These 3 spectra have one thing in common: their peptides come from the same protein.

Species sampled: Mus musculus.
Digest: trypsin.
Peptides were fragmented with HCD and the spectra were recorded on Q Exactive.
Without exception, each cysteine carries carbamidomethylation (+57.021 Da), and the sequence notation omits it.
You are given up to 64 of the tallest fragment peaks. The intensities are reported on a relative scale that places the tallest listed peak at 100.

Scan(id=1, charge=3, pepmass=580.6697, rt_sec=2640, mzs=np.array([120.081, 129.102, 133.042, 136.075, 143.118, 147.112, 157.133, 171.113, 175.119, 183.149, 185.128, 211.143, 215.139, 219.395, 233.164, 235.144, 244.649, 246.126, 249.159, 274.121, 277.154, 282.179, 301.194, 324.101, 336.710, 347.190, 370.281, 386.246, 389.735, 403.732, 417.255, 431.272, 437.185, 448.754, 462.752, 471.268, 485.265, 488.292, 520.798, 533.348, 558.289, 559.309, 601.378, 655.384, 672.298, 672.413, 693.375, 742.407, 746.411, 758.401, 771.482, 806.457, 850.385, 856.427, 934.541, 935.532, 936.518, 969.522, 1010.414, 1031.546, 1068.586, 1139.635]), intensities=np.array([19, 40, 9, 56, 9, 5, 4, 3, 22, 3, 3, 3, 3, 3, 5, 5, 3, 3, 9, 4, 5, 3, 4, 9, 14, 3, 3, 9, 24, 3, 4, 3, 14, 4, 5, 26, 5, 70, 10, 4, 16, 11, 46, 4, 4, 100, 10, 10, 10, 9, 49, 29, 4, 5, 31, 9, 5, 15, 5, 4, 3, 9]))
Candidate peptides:
- KKLYCIYVAIGQKR (secure, 99%)
Ion assignments: [(129.102, "b2++"), (133.042, "imm. C(cam)"), (136.075, "imm. Y"), (143.118, "internal VA-CO"), (157.133, "internal AI-CO"), (171.113, "internal VA"), (175.119, "y1"), (185.128, "internal AI"), (244.649, "y4++"), (246.126, "internal CI-CO"), (249.159, "internal LY-CO"), (274.121, "internal CI"), (277.154, "internal LY"), (301.194, "y5++"), (324.101, "internal YC"), (336.710, "y6++"), (347.190, "b5++"), (370.281, "b3"), (386.246, "y7++"), (403.732, "b6++"), (431.272, "y3"), (437.185, "internal LYC"), (471.268, "y4-NH3"), (485.265, "b7++"), (488.292, "y4"), (533.348, "b4"), (601.378, "y5"), (655.384, "y6-NH3"), (672.413, "y6"), (693.375, "b5"), (742.407, "y12++"), (771.482, "y7"), (806.457, "b6"), (934.541, "y8"), (969.522, "b7"), (1068.586, "b8"), (1139.635, "b9")]

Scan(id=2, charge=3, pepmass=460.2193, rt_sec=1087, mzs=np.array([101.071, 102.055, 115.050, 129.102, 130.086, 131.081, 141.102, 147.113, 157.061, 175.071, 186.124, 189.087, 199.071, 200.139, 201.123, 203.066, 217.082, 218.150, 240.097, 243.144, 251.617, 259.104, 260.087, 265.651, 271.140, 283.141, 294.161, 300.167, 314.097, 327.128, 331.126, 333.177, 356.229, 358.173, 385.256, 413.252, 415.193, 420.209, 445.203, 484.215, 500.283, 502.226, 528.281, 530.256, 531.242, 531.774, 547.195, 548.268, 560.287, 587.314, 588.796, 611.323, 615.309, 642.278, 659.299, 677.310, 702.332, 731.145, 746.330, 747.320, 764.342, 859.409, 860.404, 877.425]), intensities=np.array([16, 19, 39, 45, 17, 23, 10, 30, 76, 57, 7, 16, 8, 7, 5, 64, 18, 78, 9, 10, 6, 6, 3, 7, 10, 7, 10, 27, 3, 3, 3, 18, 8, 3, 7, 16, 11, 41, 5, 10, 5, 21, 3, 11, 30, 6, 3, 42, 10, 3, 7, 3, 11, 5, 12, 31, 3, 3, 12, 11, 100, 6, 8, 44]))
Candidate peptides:
- SDGK[GG]ISEQSDAK (secure, 99%)
Ion assignments: [(101.071, "imm. Q"), (102.055, "imm. E"), (129.102, "y1-H2O"), (130.086, "y1-NH3"), (147.113, "y1"), (175.071, "a2"), (189.087, "internal SE-CO"), (199.071, "internal SE-H2O"), (200.139, "y2-H2O"), (201.123, "y2-NH3"), (203.066, "b2"), (217.082, "internal SE"), (218.150, "y2"), (251.617, "b4++"), (260.087, "b3"), (300.167, "internal GK[GG]"), (331.126, "internal QSD"), (333.177, "y3"), (356.229, "internal K[GG]I"), (413.252, "internal GK[GG]I"), (415.193, "internal DGK[GG]"), (420.209, "y4"), (484.215, "b4-H2O"), (500.283, "internal GK[GG]IS"), (502.226, "b4"), (528.281, "internal DGK[GG]I"), (530.256, "y5-H2O"), (531.242, "y5-NH3"), (548.268, "y5"), (560.287, "y9++"), (587.314, "a5"), (588.796, "y10++"), (615.309, "b5"), (659.299, "y6-H2O"), (677.310, "y6"), (746.330, "y7-H2O"), (747.320, "y7-NH3"), (764.342, "y7"), (859.409, "y8-H2O"), (860.404, "y8-NH3"), (877.425, "y8")]

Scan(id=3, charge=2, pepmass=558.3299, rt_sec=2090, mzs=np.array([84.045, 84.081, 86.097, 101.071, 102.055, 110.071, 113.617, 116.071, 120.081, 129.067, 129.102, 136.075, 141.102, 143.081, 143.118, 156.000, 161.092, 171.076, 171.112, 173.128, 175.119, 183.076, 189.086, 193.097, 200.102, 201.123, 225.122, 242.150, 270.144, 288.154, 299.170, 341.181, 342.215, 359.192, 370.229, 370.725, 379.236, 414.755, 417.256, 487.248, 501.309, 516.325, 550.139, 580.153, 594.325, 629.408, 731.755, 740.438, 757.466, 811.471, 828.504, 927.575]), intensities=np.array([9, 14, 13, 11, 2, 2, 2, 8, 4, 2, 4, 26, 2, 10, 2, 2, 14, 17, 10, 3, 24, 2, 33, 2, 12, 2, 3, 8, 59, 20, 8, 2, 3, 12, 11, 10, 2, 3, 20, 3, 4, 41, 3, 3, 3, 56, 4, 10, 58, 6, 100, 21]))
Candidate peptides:
- STVAQLVK[GG]R (secure, 99%)
Ion assignments: [(84.045, "imm. Q-NH3"), (86.097, "imm. L/I"), (101.071, "imm. Q"), (143.118, "internal VA-CO"), (161.092, "a2"), (171.076, "b2-H2O"), (171.112, "internal VA"), (173.128, "internal TV-CO"), (175.119, "y1"), (189.086, "b2"), (200.102, "internal AQ"), (201.123, "internal TV"), (242.150, "internal QL"), (270.144, "b3-H2O"), (288.154, "b3"), (299.170, "internal VAQ"), (341.181, "b4-H2O"), (342.215, "internal VK[GG]"), (359.192, "b4"), (370.725, "y5-NH3++"), (379.236, "y5++"), (414.755, "y6++"), (417.256, "y2"), (487.248, "b5"), (516.325, "y3"), (629.408, "y4"), (740.438, "y5-NH3"), (757.466, "y5"), (811.471, "y6-NH3"), (828.504, "y6"), (927.575, "y7")]

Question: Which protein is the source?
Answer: ATP synthase F(1) complex subunit alpha, mitochondrial (Atp5f1a, Q03265).

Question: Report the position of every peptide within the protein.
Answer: KKLYCIYVAIGQKR (240-253), STVAQLVKR (254-262), SDGKISEQSDAK (528-539).

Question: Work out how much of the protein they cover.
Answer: The coverage comes to 35 of 553 residues, or 6%.